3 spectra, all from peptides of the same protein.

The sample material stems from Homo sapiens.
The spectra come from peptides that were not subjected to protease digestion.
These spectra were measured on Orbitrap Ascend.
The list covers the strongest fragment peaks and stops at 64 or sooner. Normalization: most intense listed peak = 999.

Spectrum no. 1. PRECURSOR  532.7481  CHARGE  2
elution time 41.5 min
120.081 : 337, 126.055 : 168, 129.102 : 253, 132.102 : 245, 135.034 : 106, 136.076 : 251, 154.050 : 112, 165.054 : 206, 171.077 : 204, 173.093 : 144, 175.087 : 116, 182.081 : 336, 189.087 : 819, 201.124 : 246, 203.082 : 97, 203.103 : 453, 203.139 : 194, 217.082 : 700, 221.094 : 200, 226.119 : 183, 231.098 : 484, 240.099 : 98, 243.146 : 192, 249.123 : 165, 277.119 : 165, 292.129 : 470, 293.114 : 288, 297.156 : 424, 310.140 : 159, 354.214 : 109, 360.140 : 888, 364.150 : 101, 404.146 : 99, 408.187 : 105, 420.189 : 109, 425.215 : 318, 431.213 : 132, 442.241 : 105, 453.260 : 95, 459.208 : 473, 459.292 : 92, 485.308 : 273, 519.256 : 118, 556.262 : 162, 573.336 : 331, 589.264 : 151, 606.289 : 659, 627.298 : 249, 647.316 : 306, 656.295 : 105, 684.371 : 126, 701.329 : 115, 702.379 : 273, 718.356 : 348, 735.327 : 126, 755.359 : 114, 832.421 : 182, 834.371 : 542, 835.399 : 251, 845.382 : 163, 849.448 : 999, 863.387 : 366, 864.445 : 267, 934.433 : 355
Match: TEEVPAQQY (prob. 0.99)
Labelled peaks:
- 136.08: imm Y
- 182.08: y1
- 203.10: a2
- 231.10: b2
- 292.13: y2-H2O
- 293.11: y2-NH3
- 297.16: internal-PAQ
- 310.14: y2
- 360.14: b3
- 420.19: y3-H2O
- 425.22: internal-PAQQ
- 431.21: a4
- 459.21: b4
- 556.26: b5
- 589.26: y5-NH3
- 606.29: y5
- 627.30: b6
- 755.36: b7
Further peaks fit a co-eluting peptide: SEFENKQAL (2+), giving y1 132.10, y2 203.14, b2 217.08, b3 364.15, y4 459.29, y5 573.34, y6 702.38, b6 735.33, y7 849.45, b7 863.39, b8 934.43

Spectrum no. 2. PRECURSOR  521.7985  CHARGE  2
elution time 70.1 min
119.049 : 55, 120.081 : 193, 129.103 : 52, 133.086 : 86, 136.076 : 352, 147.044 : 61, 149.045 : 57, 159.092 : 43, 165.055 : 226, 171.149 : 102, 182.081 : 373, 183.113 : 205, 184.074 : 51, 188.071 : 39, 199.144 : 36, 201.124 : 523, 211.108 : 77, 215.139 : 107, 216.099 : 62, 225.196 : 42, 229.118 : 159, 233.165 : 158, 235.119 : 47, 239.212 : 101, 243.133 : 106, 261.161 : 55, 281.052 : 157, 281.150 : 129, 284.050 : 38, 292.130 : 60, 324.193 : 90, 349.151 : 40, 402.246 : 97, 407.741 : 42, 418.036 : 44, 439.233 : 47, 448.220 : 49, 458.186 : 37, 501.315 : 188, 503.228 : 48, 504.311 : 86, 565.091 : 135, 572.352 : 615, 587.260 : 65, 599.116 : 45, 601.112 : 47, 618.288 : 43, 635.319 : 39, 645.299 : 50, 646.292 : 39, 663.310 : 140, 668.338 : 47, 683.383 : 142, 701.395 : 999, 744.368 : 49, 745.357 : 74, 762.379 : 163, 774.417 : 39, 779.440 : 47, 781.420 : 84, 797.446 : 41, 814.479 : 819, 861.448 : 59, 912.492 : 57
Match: EVIEAVRNL (prob. 0.99)
Labelled peaks:
- 201.12: a2
- 211.11: b2-H2O
- 215.14: internal-IE-CO
- 229.12: b2
- 243.13: internal-IE
- 324.19: b3-H2O
- 402.25: y3
- 407.74: y7++
- 501.32: y4
- 572.35: y5
- 683.38: y6-H2O
- 701.40: y6
- 779.44: b7-H2O
- 797.45: b7
- 814.48: y7

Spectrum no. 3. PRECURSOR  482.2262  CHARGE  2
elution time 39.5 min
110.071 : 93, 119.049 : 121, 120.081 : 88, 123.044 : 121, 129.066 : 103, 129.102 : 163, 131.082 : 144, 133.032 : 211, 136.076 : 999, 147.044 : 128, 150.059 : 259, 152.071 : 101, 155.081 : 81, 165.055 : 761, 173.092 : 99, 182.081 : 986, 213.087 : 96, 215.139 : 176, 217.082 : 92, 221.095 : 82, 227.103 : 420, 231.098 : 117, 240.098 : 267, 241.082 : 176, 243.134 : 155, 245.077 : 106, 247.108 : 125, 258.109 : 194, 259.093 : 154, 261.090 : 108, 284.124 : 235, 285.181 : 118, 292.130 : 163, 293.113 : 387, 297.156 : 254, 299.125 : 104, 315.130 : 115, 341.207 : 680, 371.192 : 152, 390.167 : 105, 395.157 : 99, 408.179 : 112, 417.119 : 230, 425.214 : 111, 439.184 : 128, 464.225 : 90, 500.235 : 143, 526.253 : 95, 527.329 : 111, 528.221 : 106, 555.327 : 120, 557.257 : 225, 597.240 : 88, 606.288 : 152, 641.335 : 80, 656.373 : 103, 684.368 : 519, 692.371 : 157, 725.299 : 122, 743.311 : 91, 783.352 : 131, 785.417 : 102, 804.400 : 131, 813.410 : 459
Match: EEVPAQQY (prob. 0.98)
Labelled peaks:
- 136.08: imm Y
- 182.08: y1
- 231.10: a2
- 241.08: b2-H2O
- 259.09: b2
- 292.13: y2-H2O
- 293.11: y2-NH3
- 297.16: internal-PAQ
- 425.21: internal-PAQQ
- 526.25: b5
- 606.29: y5

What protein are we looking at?
Collagen alpha-1(XIV) chain (COL14A1, Q05707).